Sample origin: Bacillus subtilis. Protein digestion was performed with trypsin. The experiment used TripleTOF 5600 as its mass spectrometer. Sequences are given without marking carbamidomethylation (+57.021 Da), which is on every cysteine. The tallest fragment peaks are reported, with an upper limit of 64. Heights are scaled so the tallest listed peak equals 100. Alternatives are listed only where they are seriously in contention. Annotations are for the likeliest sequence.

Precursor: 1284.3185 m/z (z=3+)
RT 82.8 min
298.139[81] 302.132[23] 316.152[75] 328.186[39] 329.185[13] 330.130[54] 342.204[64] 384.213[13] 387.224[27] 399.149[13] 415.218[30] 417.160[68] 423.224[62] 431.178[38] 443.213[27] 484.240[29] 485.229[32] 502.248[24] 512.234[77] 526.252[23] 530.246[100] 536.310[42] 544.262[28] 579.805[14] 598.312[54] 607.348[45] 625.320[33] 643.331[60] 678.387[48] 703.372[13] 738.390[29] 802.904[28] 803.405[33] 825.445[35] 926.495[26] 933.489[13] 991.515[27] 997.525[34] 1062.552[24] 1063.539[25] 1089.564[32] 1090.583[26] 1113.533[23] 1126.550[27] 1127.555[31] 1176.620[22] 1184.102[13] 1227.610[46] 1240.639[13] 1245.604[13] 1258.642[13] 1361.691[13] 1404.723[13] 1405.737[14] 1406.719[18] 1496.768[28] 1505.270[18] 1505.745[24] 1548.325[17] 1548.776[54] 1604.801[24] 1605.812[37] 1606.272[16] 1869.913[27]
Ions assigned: 423.224 (y3 +FEK), 536.310 (y4 +L), 607.348 (y5 +A), 678.387 (y6 +A), 825.445 (y7 +F), 926.495 (y8 +T), 997.525 (y9 +A), 1227.610 (y11 +TE), 1126.550 (y19²⁺), 1604.801 (y29²⁺), 316.152 (b3 +LSD), 415.218 (b4 +V), 530.246 (b5 +D), 643.331 (b6 +L), 298.139 (b3-H2O), 512.234 (b5-H2O), 625.320 (b6-H2O), 738.390 (b7-H2O), 387.224 (a4), 502.248 (a5), 302.132 (int SDV), 328.186 (int VDL), 330.130 (int DVD), 342.204 (int DLL), 417.160 (int SDVD), 443.213 (int DVDL), 526.252 (int RHMT)
Candidate: LSDVDLLSSAETAALLEERHMTQITEATFAALFEK (prob. 90%)
Elemental formula: C169H272N42O58S | Calculated monoisotopic mass: 3849.9346 Da | Error: -0.3 ppm | Share of listed intensity explained: 59% | Bonds covered: 13 of 34 | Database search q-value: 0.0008 | Protein's organism: Bacillus subtilis | Measured neutral mass: 3849.934 Da | Order taken from the database: L1-D3, L7-L16, E17-I24, T25-E26, F33-K35